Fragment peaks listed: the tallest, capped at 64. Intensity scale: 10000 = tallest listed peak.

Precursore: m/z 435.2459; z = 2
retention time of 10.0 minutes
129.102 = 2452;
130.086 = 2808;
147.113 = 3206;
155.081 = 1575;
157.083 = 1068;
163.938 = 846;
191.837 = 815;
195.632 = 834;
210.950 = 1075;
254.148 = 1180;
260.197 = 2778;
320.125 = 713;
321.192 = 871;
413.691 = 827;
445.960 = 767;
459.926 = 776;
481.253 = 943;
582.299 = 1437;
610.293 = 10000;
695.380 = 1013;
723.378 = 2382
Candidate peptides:
  (fo)-QRPAEIK (80%)
  other (20%)
Peak identities: 129.102 is y1-H2O, 130.086 is y1-NH3, 147.113 is y1, 260.197 is y2, 481.253 is b4, 582.299 is a5, 610.293 is b5, 695.380 is a6, 723.378 is b6

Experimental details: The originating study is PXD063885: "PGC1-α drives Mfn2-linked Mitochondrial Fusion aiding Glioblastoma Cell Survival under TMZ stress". The sample was sourced from Homo sapiens. Digestion protease: trypsin. Precursors were fragmented using HCD; instrument: Orbitrap Exploris 240.